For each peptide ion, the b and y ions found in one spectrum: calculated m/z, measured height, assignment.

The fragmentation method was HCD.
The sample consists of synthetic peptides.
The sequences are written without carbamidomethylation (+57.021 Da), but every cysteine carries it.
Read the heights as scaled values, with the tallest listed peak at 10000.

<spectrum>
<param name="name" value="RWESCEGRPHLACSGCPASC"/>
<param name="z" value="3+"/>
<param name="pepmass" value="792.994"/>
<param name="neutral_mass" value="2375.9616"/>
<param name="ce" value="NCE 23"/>
<mz_values>972.407 1056.451 266.081 434.170 179.048 1099.968 892.391 704.831 740.349 648.289 863.880 820.364</mz_values>
<intensity_values>10000 7944 7437 6489 4163 3850 1689 1152 859 805 593 387</intensity_values>
<ann>"b16²⁺" "b18²⁺" "y2" "y4" "y1" "b19²⁺" "b15²⁺" "b11²⁺" "b12²⁺" "b10²⁺" "b14²⁺" "b13²⁺"</ann>
</spectrum>

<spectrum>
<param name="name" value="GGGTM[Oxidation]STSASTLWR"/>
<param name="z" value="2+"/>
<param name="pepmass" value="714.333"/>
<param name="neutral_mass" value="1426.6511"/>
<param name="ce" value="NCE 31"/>
<mz_values>1008.511 820.431 921.479 662.362 733.399 361.198 175.119 1155.546 575.330 474.282 273.119 420.155 172.072 115.050 578.277</mz_values>
<intensity_values>10000 8589 5586 4470 4434 2223 2156 1678 1613 1299 1104 662 402 164 142</intensity_values>
<ann>"y9" "y7" "y8" "y5" "y6" "y2" "y1" "y10" "y4" "y3" "b4" "b5" "b3" "b2" "y10²⁺"</ann>
</spectrum>

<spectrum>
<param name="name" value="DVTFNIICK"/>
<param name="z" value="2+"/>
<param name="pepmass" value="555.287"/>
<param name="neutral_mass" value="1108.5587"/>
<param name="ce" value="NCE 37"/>
<mz_values>307.143 420.228 215.103 647.354 895.471 147.113 533.312 794.423 316.150 690.346 463.219 577.262 397.715</mz_values>
<intensity_values>10000 4578 4302 2471 1493 1329 1316 1170 1033 82 63 62 43</intensity_values>
<ann>"y2" "y3" "b2" "y5" "y7" "y1" "y4" "y6" "b3" "b6" "b4" "b5" "y6²⁺"</ann>
</spectrum>

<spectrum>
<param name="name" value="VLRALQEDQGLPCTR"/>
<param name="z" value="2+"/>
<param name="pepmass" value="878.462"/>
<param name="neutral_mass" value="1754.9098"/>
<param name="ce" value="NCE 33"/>
<mz_values>925.510 831.414 533.250 1223.674 175.119 1387.663 946.441 703.356 369.261 1203.542 810.483 1110.590 1075.484 1316.626 276.167 213.160 772.386 681.441 553.382 646.334 1053.569 440.298 828.928 1581.805 436.197 555.799</mz_values>
<intensity_values>10000 9697 4333 4038 1926 1805 1763 1541 1521 1499 1287 1131 1101 1083 706 660 589 555 423 418 408 355 293 281 266 264</intensity_values>
<ann>"b8" "y7" "y4" "b11" "y1" "y12" "y8" "y6" "b3" "y10" "b7" "b10" "y9" "y11" "y2" "b2" "y13²⁺" "b6" "b5" "y5" "b9" "b4" "y14²⁺" "b14" "y3" "b10²⁺"</ann>
</spectrum>

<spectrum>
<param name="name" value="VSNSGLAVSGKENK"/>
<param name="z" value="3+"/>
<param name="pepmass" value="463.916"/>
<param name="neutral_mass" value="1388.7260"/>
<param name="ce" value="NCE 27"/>
<mz_values>645.836 602.320 545.299 662.347 832.452 187.108 761.415 501.783 575.315 629.325 416.730 147.113 261.156 1002.558 473.272 945.536 331.677 1089.590 381.211 558.288 301.151 390.198 131.081</mz_values>
<intensity_values>10000 5054 2418 2356 2010 1639 1422 1301 719 670 643 570 515 479 408 344 298 290 282 263 210 210 131</intensity_values>
<ann>"y13²⁺" "y12²⁺" "y11²⁺" "y6" "y8" "b2" "y7" "y10²⁺" "y5" "b7" "y8²⁺" "y1" "y2" "y10" "y9²⁺" "y9" "y6²⁺" "y11" "y7²⁺" "b6" "b3" "y3" "y2²⁺"</ann>
</spectrum>

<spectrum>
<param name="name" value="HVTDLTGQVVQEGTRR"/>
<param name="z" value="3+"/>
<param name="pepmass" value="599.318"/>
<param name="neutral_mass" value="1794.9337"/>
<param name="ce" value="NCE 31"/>
<mz_values>780.410 829.945 237.135 672.373 729.887 615.831 175.119 565.307 453.209 852.421 489.289 566.293 245.148 667.341 951.489 338.182 423.233 845.459 746.390 811.418 724.362 373.699</mz_values>
<intensity_values>10000 3306 2566 1860 868 360 256 256 214 206 183 132 123 119 105 98 64 63 51 46 41 34</intensity_values>
<ann>"y14²⁺" "y15²⁺" "b2" "y12²⁺" "y13²⁺" "y11²⁺" "y1" "y10²⁺" "b4" "b8" "y4" "b5" "y4²⁺" "b6" "b9" "b3" "y7²⁺" "y7" "y6" "b15²⁺" "b7" "y6²⁺"</ann>
</spectrum>

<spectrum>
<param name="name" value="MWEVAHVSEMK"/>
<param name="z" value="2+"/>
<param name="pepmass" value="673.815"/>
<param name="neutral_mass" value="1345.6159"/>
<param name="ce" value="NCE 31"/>
<mz_values>1029.503 318.127 801.392 900.461 447.170 730.355 278.153 494.228 608.295 593.296 147.113 1215.583 1069.477 754.334 853.403 515.255 546.238 450.734 1200.518 617.275 940.435 401.200 365.681 407.196 535.242</mz_values>
<intensity_values>10000 7544 7256 6060 5532 4846 3743 3662 3567 2627 2123 1915 1763 1715 1279 1073 732 723 510 438 381 327 295 138 123</intensity_values>
<ann>"y9" "b2" "y7" "y8" "b3" "y6" "y2" "y4" "y10²⁺" "y5" "y1" "y10" "b9" "b6" "b7" "y9²⁺" "b4" "y8²⁺" "b10" "b5" "b8" "y7²⁺" "y6²⁺" "y3" "b9²⁺"</ann>
</spectrum>